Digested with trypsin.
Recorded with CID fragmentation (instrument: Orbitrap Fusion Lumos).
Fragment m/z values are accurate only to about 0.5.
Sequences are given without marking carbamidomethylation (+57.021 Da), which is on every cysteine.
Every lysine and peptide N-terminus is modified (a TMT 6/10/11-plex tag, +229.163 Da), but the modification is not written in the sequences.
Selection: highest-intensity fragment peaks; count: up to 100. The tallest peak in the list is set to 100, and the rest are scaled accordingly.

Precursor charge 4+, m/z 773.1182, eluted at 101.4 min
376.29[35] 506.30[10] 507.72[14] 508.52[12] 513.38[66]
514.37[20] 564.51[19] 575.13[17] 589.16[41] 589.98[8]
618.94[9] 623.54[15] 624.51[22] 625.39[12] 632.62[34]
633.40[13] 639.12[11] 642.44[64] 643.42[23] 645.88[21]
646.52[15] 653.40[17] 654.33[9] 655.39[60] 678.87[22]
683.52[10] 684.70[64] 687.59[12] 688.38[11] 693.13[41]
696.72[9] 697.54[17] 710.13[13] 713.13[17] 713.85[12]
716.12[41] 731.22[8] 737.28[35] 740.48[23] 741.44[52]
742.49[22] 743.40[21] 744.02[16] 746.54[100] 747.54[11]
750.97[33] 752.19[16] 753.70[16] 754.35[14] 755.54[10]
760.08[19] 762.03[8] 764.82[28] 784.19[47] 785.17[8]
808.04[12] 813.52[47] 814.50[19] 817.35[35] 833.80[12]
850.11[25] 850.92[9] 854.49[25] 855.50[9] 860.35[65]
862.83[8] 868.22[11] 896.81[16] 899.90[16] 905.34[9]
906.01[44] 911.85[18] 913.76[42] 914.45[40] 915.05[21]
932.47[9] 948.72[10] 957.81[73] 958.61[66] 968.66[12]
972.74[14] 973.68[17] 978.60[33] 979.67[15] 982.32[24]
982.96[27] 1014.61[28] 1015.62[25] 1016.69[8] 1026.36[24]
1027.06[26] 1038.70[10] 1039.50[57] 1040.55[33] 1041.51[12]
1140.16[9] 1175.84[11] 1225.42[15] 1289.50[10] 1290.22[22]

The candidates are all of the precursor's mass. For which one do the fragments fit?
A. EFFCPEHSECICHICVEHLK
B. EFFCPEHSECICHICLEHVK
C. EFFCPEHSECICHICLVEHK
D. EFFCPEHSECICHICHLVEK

(C)

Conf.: high
Ion assignments:
- 957.81: y13++
- 513.38: y2
- 684.70: y14+++
- 642.44: y3
- 1039.50: b6
- 741.44: y4
- 813.52: b4 or y17+++
- 914.45: y12++
- 376.29: y1
- 1040.55: b6 13C
- 1014.61: y6
- 854.49: y5
- 643.42: y3 13C
- 742.49: y4 13C
- 514.37: y2 13C
- 564.51: y7++
- 653.40: b3
- 1038.70: b14++
- 506.30: b2
- 855.50: y5 13C
- 654.33: b3 13C